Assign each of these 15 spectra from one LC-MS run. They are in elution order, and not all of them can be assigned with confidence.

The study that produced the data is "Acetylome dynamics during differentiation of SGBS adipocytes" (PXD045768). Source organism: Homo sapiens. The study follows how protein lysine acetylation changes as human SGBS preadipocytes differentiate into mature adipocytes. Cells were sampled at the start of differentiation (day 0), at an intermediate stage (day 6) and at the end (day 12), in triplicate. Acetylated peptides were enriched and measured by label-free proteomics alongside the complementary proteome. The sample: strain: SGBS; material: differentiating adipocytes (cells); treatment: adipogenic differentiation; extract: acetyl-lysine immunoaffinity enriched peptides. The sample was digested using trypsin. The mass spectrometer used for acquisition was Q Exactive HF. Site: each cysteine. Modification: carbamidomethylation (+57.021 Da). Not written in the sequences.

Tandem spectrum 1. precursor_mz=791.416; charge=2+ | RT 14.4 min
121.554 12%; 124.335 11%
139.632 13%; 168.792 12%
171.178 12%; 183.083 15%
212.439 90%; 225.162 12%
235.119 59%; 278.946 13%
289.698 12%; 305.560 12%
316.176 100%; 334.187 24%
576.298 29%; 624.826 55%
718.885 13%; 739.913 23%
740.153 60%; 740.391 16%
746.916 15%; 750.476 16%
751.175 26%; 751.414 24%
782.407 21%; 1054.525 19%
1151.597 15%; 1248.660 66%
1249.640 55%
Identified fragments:
235.119,b2
316.176,b3-H2O
334.187,b3
576.298,y10(2+)
624.826,y11(2+)
782.407,prec-H2O(2+)
1054.525,y9
1151.597,y10
1248.660,y11
Peptide call: HPVPPPAQNQNQVR [very likely]

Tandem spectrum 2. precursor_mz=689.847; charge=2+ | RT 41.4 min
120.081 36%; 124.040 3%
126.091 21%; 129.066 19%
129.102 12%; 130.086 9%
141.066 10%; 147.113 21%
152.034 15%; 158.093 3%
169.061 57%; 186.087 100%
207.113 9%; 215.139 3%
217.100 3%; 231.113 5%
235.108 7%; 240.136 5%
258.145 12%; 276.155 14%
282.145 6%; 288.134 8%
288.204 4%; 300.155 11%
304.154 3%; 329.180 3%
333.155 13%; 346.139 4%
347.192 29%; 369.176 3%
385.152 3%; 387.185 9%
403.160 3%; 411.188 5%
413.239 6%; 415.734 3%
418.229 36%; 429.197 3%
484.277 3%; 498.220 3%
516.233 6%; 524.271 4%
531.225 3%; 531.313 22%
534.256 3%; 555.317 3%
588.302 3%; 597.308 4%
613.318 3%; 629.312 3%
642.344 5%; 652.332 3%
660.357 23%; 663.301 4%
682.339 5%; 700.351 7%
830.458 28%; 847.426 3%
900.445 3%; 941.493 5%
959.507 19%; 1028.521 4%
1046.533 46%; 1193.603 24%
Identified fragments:
120.081,imm. F
126.091,imm. K(ac)-NH3
129.102,y1-H2O
130.086,y1-NH3
147.113,y1
158.093,a2
169.061,b2-NH3
186.087,b2
207.113,int. FS-CO
235.108,int. FS
258.145,y2-H2O
276.155,y2
282.145,int. EK[Acetyl]-H2O
300.155,int. EK[Acetyl]
329.180,y3-H2O
333.155,b3
347.192,y3
369.176,int. SEK[Acetyl]-H2O
387.185,int. SEK[Acetyl]
403.160,b4-NH3
411.188,int. EK[Acetyl]E-H2O
413.239,int. K[Acetyl]EL
415.734,y7(2+)
418.229,y4
429.197,int. EK[Acetyl]E
484.277,int. K[Acetyl]ELA
516.233,int. SEK[Acetyl]E
531.313,y5
534.256,int. FSEK[Acetyl]
588.302,y10-H2O(2+)
597.308,y10(2+)
642.344,y6-H2O
652.332,y11-H2O(2+)
660.357,y6
830.458,y7
941.493,y8-H2O
959.507,y8
1028.521,y9-H2O
1046.533,y9
1193.603,y10
Peptide call: GQFSEK[Acetyl]ELAAEK [near certain]

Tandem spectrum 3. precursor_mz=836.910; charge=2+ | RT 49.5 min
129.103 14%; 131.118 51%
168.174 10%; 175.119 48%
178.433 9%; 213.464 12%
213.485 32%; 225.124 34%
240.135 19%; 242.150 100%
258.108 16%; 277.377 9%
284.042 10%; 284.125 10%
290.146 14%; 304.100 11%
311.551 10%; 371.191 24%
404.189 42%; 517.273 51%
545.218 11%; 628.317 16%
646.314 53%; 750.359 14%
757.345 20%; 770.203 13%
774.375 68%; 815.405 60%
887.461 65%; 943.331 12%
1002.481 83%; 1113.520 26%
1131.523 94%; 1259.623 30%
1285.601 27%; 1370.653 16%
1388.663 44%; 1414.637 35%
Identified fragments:
175.119,y1
225.124,b2-NH3
242.150,b2
258.108,int. QE
290.146,y2
371.191,b3
404.189,y3
517.273,y4
646.314,y5
757.345,y6-NH3
774.375,y6
887.461,y7
1002.481,y8
1113.520,y9-H2O
1131.523,y9
Peptide call: LQEK[Acetyl]EDLQELNDR isolated at M+1 [very likely]

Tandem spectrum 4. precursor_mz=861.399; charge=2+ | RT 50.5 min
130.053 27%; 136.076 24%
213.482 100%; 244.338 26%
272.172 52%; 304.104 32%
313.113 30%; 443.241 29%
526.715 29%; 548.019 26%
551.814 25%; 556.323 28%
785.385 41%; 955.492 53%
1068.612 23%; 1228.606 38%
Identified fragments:
136.076,imm. Y
272.172,y2
313.113,b3-H2O
443.241,y4
556.323,y5
785.385,y7
955.492,y8
1228.606,y10
Peptide call: ESNYCLK[Acetyl]NDLGNPR [very likely]

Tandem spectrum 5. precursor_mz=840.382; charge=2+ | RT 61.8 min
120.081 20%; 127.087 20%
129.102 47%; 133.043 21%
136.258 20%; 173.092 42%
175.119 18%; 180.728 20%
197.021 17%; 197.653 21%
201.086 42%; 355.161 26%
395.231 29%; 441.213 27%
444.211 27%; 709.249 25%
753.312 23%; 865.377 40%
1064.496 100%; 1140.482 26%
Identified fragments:
120.081,imm. F
129.102,y1-H2O
173.092,a2
201.086,b2
355.161,int. EPGA
395.231,y3
1064.496,y9
Peptide call: AEK[Acetyl]DEPGAWEETFK isolated at M+1 [toss-up]

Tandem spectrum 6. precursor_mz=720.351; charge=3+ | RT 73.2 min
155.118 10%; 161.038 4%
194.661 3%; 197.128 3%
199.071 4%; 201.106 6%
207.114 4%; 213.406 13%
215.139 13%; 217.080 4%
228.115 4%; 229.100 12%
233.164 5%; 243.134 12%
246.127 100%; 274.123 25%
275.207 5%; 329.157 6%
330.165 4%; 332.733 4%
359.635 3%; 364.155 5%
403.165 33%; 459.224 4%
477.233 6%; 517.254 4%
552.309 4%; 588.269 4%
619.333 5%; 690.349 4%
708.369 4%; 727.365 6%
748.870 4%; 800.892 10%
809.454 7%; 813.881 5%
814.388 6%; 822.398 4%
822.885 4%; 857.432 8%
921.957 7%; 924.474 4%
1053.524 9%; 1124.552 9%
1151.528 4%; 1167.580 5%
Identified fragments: nothing assigned
Peptide call: no confident match

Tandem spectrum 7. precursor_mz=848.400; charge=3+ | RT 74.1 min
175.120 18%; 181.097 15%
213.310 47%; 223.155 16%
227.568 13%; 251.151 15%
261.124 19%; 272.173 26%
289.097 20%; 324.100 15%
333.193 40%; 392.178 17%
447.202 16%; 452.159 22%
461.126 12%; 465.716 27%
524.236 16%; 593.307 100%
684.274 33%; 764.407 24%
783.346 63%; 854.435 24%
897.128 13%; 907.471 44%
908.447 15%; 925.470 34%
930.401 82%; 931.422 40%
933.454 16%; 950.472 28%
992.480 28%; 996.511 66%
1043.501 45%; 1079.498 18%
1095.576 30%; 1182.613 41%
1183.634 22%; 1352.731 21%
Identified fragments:
223.155,a2
251.151,b2
333.193,y2
392.178,b7(2+)
447.202,int. PYW
452.159,int. YCQ
465.716,b8(2+)
524.236,b5
593.307,y4
684.274,b6
783.346,b7
930.401,b8
1043.501,b9
Peptide call: HISEGCVFIYCQVGEK[Acetyl]PYWK isolated at M+1 [very likely]

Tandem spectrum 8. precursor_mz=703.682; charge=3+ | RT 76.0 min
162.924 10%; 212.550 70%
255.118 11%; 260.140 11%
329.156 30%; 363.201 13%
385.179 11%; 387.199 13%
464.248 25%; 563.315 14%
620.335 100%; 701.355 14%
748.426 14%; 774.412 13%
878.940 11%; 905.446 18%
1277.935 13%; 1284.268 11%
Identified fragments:
363.201,y3
464.248,y4
563.315,y5
620.335,y6
748.426,y7
Peptide call: EDDK[Acetyl]LVVECVMKGVTSTR isolated at M+1 [likely]; EDDKLVVECVMK[Acetyl]GVTSTR isolated at M+1 [long shot]
Localization is not certain.

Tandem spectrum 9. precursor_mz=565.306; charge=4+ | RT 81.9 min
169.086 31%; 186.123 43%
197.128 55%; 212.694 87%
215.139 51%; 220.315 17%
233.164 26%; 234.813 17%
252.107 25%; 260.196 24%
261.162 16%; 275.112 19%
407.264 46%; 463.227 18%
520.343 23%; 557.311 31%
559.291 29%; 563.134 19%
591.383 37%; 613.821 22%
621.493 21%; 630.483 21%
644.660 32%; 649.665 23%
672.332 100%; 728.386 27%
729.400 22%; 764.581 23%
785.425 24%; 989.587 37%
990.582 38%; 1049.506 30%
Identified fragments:
215.139,a2
260.196,y2
407.264,y3
520.343,y4
557.311,b5-H2O
591.383,y5
672.332,b6-H2O
728.386,y13(2+)
785.425,b7-H2O
989.587,y9
990.582,y9+i
Peptide call: EIGKFDLSQNHPLGMAIFLK [very likely]

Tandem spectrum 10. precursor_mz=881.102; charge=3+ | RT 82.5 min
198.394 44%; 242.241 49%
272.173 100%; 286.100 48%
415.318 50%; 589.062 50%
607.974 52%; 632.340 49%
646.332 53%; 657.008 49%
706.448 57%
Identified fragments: nothing assigned
Peptide call: unidentified

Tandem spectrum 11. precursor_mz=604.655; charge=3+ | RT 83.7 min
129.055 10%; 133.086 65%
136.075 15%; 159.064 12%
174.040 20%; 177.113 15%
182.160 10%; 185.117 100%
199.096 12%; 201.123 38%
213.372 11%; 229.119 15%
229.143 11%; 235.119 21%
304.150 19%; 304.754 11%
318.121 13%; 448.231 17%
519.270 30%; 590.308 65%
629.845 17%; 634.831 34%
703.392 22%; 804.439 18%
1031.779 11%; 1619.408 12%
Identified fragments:
201.123,a2
229.119,b2
318.121,y2-NH3
448.231,y3
519.270,y4
590.308,y5
629.845,y11(2+)
703.392,y6
804.439,y7
Peptide call: VEDLPHGFLTLAALCR [very likely]

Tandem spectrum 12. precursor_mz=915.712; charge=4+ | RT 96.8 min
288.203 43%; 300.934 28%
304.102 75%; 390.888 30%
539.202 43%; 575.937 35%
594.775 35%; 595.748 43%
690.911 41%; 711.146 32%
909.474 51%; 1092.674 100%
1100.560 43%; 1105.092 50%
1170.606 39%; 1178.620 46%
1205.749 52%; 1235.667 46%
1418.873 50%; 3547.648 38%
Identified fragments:
288.203,y2
539.202,b9(2+)
595.748,b10(2+)
690.911,y11(2+)
1105.092,y18(2+)
1178.620,y19(2+)
Peptide call: DPDDHTVCHLLFANQTEK[Acetyl]DILLRPELEELR isolated at M+1 [toss-up]

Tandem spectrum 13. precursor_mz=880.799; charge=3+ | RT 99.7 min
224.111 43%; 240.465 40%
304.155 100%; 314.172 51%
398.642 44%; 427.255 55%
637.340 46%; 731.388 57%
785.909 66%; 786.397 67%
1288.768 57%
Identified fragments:
314.172,b3
427.255,b4
637.340,y11(2+)
731.388,y7
785.909,y14(2+)
Peptide call: ELAILLGMLDPAEK[Acetyl]DEKGMPVTAR isolated at M+1 [toss-up]; ELAILLGMLDPAEKDEK[Acetyl]GMPVTAR isolated at M+1 [long shot]
Localization is not certain.

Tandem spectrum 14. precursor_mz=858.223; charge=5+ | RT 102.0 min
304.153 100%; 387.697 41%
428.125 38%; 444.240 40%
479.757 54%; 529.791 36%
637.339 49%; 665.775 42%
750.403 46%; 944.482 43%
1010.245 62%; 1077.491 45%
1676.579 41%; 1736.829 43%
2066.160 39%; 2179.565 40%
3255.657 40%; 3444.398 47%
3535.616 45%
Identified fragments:
444.240,b8(2+)
479.757,b9(2+)
637.339,b6
750.403,b7
Peptide call: IHATDVLHAVWYLTTRPVPGLQQIHNGCGTGNETDSDGR isolated at M+1 [toss-up]

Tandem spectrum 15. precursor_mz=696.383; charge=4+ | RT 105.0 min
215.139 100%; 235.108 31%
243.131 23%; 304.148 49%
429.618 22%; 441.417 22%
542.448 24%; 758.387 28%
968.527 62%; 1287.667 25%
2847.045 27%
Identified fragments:
215.139,a2
243.131,b2
758.387,y6
968.527,y8
Peptide call: ELYSILQHKGLVDK[Acetyl]FPLFMAVYK isolated at M+1 [long shot]; ELYSILQHK[Acetyl]GLVDKFPLFMAVYK isolated at M+1 [long shot]
Localization is not certain.